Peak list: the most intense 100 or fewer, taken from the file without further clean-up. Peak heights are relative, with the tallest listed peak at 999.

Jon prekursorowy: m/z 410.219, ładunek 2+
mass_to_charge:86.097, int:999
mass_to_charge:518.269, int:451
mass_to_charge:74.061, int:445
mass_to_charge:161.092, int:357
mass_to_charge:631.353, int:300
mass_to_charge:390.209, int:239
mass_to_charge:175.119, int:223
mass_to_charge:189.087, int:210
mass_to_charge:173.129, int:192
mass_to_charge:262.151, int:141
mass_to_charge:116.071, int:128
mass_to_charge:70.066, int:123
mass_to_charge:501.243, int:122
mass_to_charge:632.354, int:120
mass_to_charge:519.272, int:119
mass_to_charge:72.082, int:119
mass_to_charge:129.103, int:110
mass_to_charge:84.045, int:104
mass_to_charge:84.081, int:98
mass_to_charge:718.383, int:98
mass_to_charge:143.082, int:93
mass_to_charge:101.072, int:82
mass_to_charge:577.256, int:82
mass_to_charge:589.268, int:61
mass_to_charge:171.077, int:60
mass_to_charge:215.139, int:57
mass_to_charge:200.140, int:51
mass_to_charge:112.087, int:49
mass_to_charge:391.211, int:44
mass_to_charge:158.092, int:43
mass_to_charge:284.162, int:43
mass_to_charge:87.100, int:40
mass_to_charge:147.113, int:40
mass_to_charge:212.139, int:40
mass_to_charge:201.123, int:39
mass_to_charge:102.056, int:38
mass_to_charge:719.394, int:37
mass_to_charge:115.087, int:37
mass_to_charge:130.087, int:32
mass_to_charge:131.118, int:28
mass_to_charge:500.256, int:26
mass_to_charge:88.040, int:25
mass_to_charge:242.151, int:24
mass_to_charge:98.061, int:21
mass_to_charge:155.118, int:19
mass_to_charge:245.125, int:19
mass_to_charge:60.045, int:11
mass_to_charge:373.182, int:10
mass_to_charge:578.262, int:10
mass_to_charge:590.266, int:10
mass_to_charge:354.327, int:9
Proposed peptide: TSLQQSR
Posterior probability: 99%
Modified residues: none
Molecular formula: C32H58N12O13
Calculated monoisotopic mass: 818.4246 Da
Explained intensity: 78%
Backbone bonds with an ion: 6 of 6
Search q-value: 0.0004
Order not fixed by the main ion series: none
Annotated peaks: imm. S at 60.05 | a1 at 74.06 | imm. Q-NH3 at 84.05 | imm. L/I at 86.10 | imm. L/I iso1 at 87.10 | imm. Q at 101.07 | imm. R-NH3 at 112.09 | y1-NH3 at 158.09 | a2 at 161.09 | b2-H2O at 171.08 | int(SL-CO) at 173.13 | y1 at 175.12 | b2 at 189.09 | int(SL) at 201.12 | int(LQ) at 242.15 | y2-NH3 at 245.13 | y2 at 262.15 | b3-H2O at 284.16 | y3-NH3 at 373.18 | y3 at 390.21 | y3 iso1 at 391.21 | y4-H2O at 500.26 | y4-NH3 at 501.24 | y4 at 518.27 | y4 iso1 at 519.27 | y5 at 631.35 | y5 iso1 at 632.35 | y6 at 718.38

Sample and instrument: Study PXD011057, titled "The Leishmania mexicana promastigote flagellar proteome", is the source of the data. The sample originates from Leishmania mexicana MHOM/GT/2001/U1103. The sample: run type: fraction series; time: promastigote stage; material: deflagellated cell bodies; extract: detergent-soluble (1% octylglucoside supernatant); fraction: gel slice 3. The protease here was trypsin. The spectra were recorded on Q Exactive.